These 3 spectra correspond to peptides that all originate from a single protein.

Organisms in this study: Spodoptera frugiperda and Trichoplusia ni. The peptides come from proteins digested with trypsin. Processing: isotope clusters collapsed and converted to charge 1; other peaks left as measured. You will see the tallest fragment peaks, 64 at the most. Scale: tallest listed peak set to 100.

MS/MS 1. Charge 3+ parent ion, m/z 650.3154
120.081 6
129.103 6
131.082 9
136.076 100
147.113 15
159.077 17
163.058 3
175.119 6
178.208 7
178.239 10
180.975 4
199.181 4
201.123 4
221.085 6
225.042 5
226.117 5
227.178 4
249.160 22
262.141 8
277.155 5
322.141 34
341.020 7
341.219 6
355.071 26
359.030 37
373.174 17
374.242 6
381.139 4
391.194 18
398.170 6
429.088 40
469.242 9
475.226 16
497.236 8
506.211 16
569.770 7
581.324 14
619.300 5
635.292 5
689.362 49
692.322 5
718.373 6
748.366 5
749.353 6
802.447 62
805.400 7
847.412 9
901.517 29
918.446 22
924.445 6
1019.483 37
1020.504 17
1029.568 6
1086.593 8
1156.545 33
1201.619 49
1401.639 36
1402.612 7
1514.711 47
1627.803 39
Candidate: TGYLINMHTAEVLDEDK, 0.99
What each peak is:
* 129.103 = y1-H2O
* 131.082 = a2
* 136.076 = immonium Y
* 147.113 = y1
* 159.077 = b2
* 199.181 = int LI-CO
* 227.178 = int LI
* 249.160 = int YL-CO
* 262.141 = y2
* 277.155 = int YL
* 322.141 = b3
* 341.219 = int LIN
* 373.174 = y3-H2O
* 506.211 = y4
* 569.770 = y10-H2O(2+)
* 619.300 = y5
* 635.292 = y11-H2O(2+)
* 692.322 = y12-H2O(2+)
* 718.373 = y6
* 749.353 = y13-NH3(2+)
* 805.400 = y14-H2O(2+)
* 847.412 = y7
* 918.446 = y8
* 924.445 = y16(2+)
* 1019.483 = y9
* 1156.545 = y10
* 1401.639 = y12
* 1514.711 = y13
* 1627.803 = y14

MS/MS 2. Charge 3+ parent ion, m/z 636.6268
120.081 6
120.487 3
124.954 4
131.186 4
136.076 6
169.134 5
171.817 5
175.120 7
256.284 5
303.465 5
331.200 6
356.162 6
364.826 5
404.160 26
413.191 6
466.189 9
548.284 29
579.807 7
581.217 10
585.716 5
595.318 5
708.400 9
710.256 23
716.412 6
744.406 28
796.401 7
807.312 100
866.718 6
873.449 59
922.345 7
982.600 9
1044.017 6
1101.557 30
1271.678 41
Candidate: LRYDPVELDPEDMC(+57.02)R, 0.99
What each peak is:
* 136.076 = immonium Y
* 175.120 = y1
* 404.160 = y6(2+)
* 466.189 = y3
* 548.284 = b4
* 581.217 = y4
* 710.256 = y5
* 716.412 = a6
* 744.406 = b6
* 807.312 = y6
* 873.449 = b7
* 922.345 = y7
* 1101.557 = b9

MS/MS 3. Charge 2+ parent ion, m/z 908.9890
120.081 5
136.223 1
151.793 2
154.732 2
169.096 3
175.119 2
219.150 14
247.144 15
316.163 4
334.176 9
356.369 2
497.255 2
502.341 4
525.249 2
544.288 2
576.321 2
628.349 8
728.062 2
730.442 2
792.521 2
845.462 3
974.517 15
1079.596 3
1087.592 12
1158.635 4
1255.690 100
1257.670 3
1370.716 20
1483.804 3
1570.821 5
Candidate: VFSLDPALEDEVTLLR, 0.99
What each peak is:
* 120.081 = immonium F
* 169.096 = int PA
* 175.119 = y1
* 219.150 = a2
* 247.144 = b2
* 316.163 = b3-H2O
* 334.176 = b3
* 502.341 = y4
* 628.349 = y11(2+)
* 730.442 = y6
* 845.462 = y7
* 974.517 = y8
* 1087.592 = y9
* 1158.635 = y10
* 1255.690 = y11
* 1370.716 = y12
* 1483.804 = y13
* 1570.821 = y14

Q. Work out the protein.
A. DNA polymerase epsilon catalytic subunit (LOC113505019, A0A7E5WSR5, Trichoplusia ni).